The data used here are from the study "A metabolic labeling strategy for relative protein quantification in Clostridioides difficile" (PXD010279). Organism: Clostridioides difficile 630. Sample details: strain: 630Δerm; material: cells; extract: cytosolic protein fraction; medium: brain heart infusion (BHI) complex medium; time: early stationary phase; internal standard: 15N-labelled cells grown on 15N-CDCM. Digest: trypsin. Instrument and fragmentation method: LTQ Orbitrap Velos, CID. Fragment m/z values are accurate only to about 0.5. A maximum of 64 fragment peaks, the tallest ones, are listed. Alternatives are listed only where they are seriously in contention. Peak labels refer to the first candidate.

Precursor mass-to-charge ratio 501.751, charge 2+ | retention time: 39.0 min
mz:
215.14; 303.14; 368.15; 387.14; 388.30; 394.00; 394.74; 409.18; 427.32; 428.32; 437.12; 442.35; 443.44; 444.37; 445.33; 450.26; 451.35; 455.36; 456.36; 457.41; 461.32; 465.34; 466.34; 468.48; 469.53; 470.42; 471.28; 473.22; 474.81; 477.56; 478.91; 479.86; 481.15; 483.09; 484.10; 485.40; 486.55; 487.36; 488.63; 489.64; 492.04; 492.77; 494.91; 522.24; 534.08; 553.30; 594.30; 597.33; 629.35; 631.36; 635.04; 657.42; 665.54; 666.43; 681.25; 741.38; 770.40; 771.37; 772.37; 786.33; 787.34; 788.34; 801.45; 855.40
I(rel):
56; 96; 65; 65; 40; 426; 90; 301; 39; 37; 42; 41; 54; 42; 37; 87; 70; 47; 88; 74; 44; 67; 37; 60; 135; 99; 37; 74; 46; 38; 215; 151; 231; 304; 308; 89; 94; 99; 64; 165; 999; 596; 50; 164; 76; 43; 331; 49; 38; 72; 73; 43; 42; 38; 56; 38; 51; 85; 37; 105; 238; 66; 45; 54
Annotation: 409.18 -> y3+ +M[+15.9949]DK, 522.24 -> y4+ +I, 368.15 -> b3+ +[-17.0265]-QQQ, 481.15 -> b4+ +L, 594.30 -> b5+ +I, 741.38 -> b6+ +M[+15.9949], 492.77 -> p-H2O++
Ranked matches:
1. [-17.0265]-QQQLIM[+15.9949]DK (probable)
Mods: cyclisation to pyroglutamate on the N-terminus and oxidation on M6
Formula: C42H71N11O15S
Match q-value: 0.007
Measured neutral mass: 1001.487 Da
Order not shown by the fragments: Q1-Q3, D7-K8